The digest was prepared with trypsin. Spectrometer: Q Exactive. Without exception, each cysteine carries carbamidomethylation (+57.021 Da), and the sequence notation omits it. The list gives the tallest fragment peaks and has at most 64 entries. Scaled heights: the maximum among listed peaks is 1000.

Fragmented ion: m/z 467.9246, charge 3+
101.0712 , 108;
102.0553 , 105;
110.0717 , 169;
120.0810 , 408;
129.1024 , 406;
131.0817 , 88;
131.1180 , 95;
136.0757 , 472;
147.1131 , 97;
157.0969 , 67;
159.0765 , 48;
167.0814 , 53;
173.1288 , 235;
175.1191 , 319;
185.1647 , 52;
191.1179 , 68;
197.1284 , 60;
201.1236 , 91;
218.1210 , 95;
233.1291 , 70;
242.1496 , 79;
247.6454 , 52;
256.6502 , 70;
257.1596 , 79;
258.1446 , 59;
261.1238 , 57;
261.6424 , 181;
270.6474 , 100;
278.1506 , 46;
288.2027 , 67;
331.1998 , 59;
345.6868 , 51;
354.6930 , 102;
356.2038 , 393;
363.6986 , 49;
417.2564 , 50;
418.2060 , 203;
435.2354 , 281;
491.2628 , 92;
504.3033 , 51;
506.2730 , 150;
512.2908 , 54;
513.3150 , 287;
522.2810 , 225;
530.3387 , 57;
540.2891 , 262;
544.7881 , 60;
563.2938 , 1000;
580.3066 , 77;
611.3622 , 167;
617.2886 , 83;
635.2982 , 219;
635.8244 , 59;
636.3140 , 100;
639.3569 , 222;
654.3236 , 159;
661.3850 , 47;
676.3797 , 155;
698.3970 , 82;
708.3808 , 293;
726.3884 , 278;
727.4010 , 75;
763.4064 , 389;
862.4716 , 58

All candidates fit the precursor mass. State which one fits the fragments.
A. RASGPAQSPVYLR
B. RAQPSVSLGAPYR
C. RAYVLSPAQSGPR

Option B: RAQPSVSLGAPYR.

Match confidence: confident, 99%
What each peak is: 563.2938 -> y5 | 136.0757 -> imm Y | 356.2038 -> b3 | 763.4064 -> y7 | 175.1191 -> y1 | 708.3808 -> b7-H2O | 435.2354 -> y3 | 726.3884 -> b7 | 540.2891 -> b5 | 173.1288 -> internal SL-CO | 522.2810 -> b5-H2O | 639.3569 -> b6 | 418.2060 -> y3-NH3 | 261.6424 -> b5-H2O++ | 611.3622 -> a6 | 676.3797 -> y6 | 506.2730 -> y4 | 101.0712 -> imm Q | 354.6930 -> b7-H2O++ | 270.6474 -> b5++ | 218.1210 -> y3++ | 201.1236 -> internal SL | 698.3970 -> a7 | 242.1496 -> internal LGA | 233.1291 -> internal PY-CO | 258.1446 -> internal SLG | 862.4716 -> y8 | 261.1238 -> internal PY | 512.2908 -> a5 | 363.6986 -> b7++